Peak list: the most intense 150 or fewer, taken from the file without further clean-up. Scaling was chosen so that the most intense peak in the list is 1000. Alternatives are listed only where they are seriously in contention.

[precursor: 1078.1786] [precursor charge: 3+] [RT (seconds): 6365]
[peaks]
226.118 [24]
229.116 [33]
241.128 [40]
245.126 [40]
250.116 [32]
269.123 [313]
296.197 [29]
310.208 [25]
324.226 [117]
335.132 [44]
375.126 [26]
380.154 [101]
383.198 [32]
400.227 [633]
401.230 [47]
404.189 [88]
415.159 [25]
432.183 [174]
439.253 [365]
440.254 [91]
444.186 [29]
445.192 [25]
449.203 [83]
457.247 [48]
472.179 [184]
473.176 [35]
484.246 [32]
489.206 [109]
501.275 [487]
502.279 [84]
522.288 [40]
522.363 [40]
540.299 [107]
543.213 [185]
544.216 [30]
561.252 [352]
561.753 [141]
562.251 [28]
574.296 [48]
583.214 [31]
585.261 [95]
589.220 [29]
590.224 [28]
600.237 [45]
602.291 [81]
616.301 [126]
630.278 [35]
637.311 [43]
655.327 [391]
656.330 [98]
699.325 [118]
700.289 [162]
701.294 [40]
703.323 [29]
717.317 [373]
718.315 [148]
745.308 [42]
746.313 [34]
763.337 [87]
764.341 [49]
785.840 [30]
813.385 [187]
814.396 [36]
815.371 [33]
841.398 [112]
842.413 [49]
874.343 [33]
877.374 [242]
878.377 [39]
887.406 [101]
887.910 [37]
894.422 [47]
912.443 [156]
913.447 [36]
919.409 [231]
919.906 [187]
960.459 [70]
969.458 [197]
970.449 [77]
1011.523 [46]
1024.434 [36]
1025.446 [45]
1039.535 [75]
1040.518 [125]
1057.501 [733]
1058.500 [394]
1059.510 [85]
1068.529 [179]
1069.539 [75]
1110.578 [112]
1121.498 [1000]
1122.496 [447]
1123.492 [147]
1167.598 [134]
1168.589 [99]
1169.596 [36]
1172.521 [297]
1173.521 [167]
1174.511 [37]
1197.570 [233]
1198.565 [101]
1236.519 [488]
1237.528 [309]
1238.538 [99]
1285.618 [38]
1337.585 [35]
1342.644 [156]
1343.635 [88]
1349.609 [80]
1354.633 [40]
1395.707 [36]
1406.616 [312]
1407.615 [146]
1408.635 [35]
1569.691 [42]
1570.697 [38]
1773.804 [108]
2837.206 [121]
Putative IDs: {"VVPLLDTDWAGVEPGNYGIDPFNM[Oxidation]DTPQR": "99%"}
Modifications: oxidation on M24; Chemical formula: C144H214N36O47S; Error: -1.3 ppm; Intensity explained: 69%; Bonds covered: 16 of 28
Fragment matches:
ion	m/z
internal PGN	269.123
b3	296.197
internal PLL	324.226
internal GNY	335.132
y3-NH3	383.198
y3	400.227
y3 13C	401.230
internal PGNY	432.183
internal PLLD	439.253
internal PLLD 13C	440.254
internal LDTD	445.192
internal YGID	449.203
y4-NH3	484.246
internal PGNYG	489.206
y4	501.275
y4 13C	502.279
b5	522.363
internal PLLDT	540.299
y9++	561.252
y9++ 13C	561.753
y9++ 13C2	562.251
internal PGNYGI	602.291
y5	616.301
internal PLLDTD	655.327
internal PLLDTD 13C	656.330
y6	763.337
y6 13C	764.341
y7-CH4SO	813.385
y7	877.374
y7 13C	878.377
y16-CH4SO++	887.406
y16-CH4SO++ 13C	887.910
y16++	919.409
y16++ 13C	919.906
b9	1039.535
y9-CH4SO	1057.501
y9-CH4SO 13C	1058.500
y9-CH4SO 13C2	1059.510
b10	1110.578
y9	1121.498
y9 13C	1122.496
y9 13C2	1123.492
b11	1167.598
y10-CH4SO	1172.521
y10-CH4SO 13C	1173.521
y10	1236.519
y10 13C	1237.528
y10 13C2	1238.538
y11-CH4SO	1285.618
y11	1349.609
b13	1395.707
y12	1406.616
y12 13C	1407.615
y13	1569.691
y13 13C	1570.697
y16-CH4SO	1773.804

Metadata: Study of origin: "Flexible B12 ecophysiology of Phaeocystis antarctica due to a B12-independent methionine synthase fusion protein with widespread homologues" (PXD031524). Organism(s): Phaeocystis antarctica. Proteins were cut into peptides with trypsin. The instrument was Q Exactive.